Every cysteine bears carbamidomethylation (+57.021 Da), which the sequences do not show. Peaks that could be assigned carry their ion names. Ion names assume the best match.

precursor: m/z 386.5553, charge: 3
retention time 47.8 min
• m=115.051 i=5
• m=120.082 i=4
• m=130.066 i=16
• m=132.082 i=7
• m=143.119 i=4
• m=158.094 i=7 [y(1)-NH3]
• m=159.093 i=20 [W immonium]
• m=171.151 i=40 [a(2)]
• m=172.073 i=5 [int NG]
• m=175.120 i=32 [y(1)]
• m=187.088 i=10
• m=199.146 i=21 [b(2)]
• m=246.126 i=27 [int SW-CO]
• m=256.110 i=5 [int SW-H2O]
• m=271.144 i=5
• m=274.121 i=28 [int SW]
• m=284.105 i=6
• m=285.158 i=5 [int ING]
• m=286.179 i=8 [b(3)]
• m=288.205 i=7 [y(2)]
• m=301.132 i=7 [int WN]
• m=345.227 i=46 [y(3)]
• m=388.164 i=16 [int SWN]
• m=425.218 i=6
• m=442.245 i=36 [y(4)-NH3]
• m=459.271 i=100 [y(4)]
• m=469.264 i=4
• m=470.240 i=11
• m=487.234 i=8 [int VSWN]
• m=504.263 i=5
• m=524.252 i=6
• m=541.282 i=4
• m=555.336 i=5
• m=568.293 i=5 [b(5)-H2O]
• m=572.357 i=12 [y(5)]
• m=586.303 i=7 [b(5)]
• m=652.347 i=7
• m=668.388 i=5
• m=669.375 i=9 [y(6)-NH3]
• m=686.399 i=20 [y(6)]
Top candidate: VVSWNINGIR - firm, 99%
Modified residues: none; Precursor error: +7.6 ppm; Bond coverage: 8 of 9; Source protein: DNA-(apurinic or apyrimidinic site) endonuclease 2 (APEX2, Q9UBZ4); Taxon: Homo sapiens; Observed mass: 1156.644 Da; Order not shown by the fragments: none

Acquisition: The material is from Homo sapiens. Proteolysis was carried out with trypsin. Fragmentation was carried out by HCD.